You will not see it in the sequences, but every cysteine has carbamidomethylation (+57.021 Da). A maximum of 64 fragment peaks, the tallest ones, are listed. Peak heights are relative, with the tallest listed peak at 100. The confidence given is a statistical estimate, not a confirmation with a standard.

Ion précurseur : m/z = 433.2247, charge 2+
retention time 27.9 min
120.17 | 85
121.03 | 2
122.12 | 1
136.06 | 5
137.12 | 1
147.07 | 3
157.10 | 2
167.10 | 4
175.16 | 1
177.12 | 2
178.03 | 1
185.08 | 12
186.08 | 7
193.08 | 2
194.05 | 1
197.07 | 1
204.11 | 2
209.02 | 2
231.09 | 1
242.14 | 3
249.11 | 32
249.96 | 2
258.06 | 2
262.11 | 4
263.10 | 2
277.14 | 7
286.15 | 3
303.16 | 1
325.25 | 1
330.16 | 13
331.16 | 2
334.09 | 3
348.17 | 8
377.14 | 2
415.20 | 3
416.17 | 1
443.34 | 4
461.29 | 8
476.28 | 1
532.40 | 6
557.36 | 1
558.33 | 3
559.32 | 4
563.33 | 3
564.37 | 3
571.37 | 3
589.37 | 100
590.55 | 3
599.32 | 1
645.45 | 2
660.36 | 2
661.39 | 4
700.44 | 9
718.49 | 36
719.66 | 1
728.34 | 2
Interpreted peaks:
| m/z | ion |
|---|---|
| 185.08 | y1 +R[+10.0083] |
| 348.17 | y2 +Y |
| 461.29 | y3 +I |
| 532.40 | y4 +A |
| 589.37 | y5 +G |
| 718.49 | y6 +E |
| 277.14 | b2 +FE |
| 334.09 | b3 +G |
| 167.10 | y1-H2O |
| 330.16 | y2-H2O |
| 443.34 | y3-H2O |
| 571.37 | y5-H2O |
| 700.44 | y6-H2O |
| 249.11 | a2 |
| 136.06 | imm(Y) |
| 590.55 | y5 M+1 |
| 719.66 | y6 M+1 |
Top hit: FEGAIYR[+10.0083]
Match confidence: very strong, 99%
Elemental formula: C34[13C]6H58N6[15N]4O11
Mass error: -2.4 ppm
Explained intensity: 60%
Bonds covered: 6 of 6
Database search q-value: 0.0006
Source protein: Trifunctional purine biosynthetic protein adenosine-3 (GART, P22102)
Location: 412-418
Residues whose order the peaks leave open: none

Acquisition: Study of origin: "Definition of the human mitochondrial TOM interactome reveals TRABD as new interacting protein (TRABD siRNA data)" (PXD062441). Origin (species): Homo sapiens. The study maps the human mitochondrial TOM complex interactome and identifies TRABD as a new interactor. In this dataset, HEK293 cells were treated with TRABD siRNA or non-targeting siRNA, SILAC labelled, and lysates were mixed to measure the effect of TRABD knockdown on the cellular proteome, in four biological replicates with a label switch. The sample: strain: HEK293 Flp-In T-REx; material: whole cell lysate; medium: SILAC DMEM high glucose with 10% dialyzed FBS; time: 72 h after siRNA transfection; silac mix: TRABD siRNA versus non-targeting siRNA. Enzymatic digestion was performed using trypsin. Mass spectrometer Orbitrap Ascend, fragmentation HCD. Expect fragment mass errors of up to 0.5 m/z.